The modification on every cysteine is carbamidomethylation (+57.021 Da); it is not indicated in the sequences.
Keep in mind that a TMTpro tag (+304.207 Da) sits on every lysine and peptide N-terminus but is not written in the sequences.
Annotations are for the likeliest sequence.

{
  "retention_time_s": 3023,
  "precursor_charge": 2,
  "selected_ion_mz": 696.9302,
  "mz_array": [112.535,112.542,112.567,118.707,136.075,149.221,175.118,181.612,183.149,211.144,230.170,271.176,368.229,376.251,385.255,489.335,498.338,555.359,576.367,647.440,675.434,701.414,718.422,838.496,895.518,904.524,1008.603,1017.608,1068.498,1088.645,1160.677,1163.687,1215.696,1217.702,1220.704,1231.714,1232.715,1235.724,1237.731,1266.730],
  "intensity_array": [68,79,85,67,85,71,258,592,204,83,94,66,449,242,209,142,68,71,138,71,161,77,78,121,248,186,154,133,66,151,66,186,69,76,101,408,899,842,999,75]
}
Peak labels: 175.118 [y1 +R], 385.255 [y3 +PI], 498.338 [y4 +L], 555.359 [y5 +G], 718.422 [y6 +Y], 904.524 [y8 +SV], 1017.608 [y9 +L], 376.251 [b1 +A], 489.335 [b2 +L], 576.367 [b3 +S], 675.434 [b4 +V], 838.496 [b5 +Y], 895.518 [b6 +G], 1008.603 [b7 +L], 271.176 [y2-NH3], 368.229 [y3-NH3], 647.440 [a4], 136.075 [immonium Y]
Hits:
1. ALSVYGLPIR [99%]
Formula: C59[13C]7H110N14[15N]2O16; Monoisotopic mass: 1391.8461 Da; Mass error: -0.2 ppm; Intensity explained: 35%; Cleavages seen: 8 of 9; Protein match: Ribosomal oxygenase 1 (RIOX1, Q9H6W3); Position in protein: 520-529; Neutral mass: 1391.846 Da; Residues whose order the peaks leave open: P8-I9

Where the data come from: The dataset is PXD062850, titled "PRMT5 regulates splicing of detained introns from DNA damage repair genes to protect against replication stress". organism=Homo sapiens. The sample: material: Merkel cell carcinoma cells. Protease for the digest: trypsin. Fragment spectra were generated by HCD and measured on Orbitrap Eclipse.